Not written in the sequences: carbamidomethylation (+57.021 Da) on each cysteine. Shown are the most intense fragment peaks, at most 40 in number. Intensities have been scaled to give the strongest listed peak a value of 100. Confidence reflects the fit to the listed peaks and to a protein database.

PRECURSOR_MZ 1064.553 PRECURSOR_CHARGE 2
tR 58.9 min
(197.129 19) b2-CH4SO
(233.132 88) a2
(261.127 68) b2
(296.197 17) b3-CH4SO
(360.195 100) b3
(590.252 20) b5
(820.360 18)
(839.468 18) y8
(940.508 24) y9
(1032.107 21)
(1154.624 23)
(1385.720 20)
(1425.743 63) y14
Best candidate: M(+15.99)LVDDIGDVTITNDGATILK(+8.01) (90%)
Modifications: oxidation on M1 and a heavy SILAC label on K20; Backbone bonds with an ion: 6 of 19; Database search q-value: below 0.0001; Protein match: T-complex protein 1 subunit alpha (TCP1, P17987); Residues: 44-63; Observed mass: 2127.091 Da; Order not fixed by the main ion series: M1-L2, G7-I11, N13-K20

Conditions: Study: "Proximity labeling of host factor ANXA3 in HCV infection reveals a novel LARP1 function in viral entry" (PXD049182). Experimental condition: organism: Homo sapiens; hepatitis C virus; strain: Huh7.5; material: cell lysate streptavidin pull-down; extract: biotinylated proteins, streptavidin enrichment, in-gel trypsin digest. Digestion protease: trypsin. Mass spectrometer: Q Exactive. Fragmentation method: HCD.